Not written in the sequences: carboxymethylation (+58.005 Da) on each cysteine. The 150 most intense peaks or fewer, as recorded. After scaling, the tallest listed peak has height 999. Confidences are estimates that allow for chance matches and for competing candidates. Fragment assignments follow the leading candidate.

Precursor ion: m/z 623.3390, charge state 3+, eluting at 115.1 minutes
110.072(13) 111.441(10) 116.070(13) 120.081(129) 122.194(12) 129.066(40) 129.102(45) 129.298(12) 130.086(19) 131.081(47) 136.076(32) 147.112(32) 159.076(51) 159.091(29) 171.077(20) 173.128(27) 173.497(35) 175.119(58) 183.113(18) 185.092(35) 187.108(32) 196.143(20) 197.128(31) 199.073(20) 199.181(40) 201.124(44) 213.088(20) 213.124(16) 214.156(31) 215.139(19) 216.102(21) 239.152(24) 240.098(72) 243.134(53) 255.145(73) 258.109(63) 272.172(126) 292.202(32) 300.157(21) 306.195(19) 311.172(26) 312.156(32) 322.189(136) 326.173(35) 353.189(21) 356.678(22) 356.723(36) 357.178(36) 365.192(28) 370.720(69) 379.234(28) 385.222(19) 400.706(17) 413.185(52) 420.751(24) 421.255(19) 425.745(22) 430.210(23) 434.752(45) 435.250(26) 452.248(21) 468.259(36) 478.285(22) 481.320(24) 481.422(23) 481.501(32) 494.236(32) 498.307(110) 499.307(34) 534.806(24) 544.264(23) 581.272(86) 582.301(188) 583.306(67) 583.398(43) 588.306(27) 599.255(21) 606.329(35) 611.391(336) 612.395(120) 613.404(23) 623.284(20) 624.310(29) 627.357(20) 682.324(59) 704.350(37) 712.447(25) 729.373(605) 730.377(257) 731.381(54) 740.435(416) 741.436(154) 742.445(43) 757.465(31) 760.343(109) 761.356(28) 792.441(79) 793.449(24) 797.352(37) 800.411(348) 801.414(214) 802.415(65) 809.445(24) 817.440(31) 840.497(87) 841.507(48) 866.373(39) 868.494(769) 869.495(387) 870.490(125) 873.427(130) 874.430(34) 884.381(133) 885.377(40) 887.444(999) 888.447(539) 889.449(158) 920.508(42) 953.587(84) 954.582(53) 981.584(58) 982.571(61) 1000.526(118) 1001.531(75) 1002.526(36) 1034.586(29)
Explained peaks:
120.08: b2-NH3^2
131.08: SA-CO internal
159.08: SA internal
173.13: IS-CO internal
175.12: y1
183.11: IS-H2O internal
197.13: VP internal
201.12: IS internal
215.14: EL-CO internal
239.15: b2-NH3
240.10: EQ-H2O internal
243.13: EL internal
255.15: y2-NH3
258.11: EQ internal
272.17: y2
306.20: b5^2
311.17: NVP internal
356.68: y6-NH3^2
365.19: y6^2
370.72: b6^2
385.22: b3
400.71: y7^2
425.75: b7-H2O^2
434.75: b7^2
435.25: b7^2 isotope
468.26: y4-NH3
498.31: b4
499.31: b4 isotope
534.81: b9^2
582.30: y5
583.31: y5 isotope
583.40: a5
611.39: b5
612.40: b5 isotope
613.40: b5 2nd isotope
729.37: y6
730.38: y6 isotope
731.38: y6 2nd isotope
740.44: b6
741.44: b6 isotope
742.45: b6 2nd isotope
800.41: y7
801.41: y7 isotope
802.42: y7 2nd isotope
840.50: a7
841.51: a7 isotope
868.49: b7
869.50: b7 isotope
887.44: y8
888.45: y8 isotope
889.45: y8 2nd isotope
953.59: a8
954.58: a8 isotope
981.58: b8
1000.53: y9
1001.53: y9 isotope
1002.53: y9 2nd isotope
Best match: VRELLEQISAFD(-18.01)NVPR
Confidence in the match: high
Next best: none found
Modified residues: dehydration on D12
Elemental formula: C83H134N24O25
Calculated mass: 1866.9952 Da
Precursor mass error: -0.0 ppm
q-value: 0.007
From protein: Cell growth-regulating nucleolar protein (LYAR, Q9NX58)
Protein positions: 94-109
Order not shown by the fragments: V1-E3, D12-V14

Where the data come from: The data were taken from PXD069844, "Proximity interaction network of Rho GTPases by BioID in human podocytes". The biological material was derived from Homo sapiens. Experimental condition: material: immortalized podocytes, streptavidin pulldown; treatment: BioID bait Cdc42; genotype: wild type. The digesting enzyme was trypsin. The mass spectrometer was Orbitrap Fusion.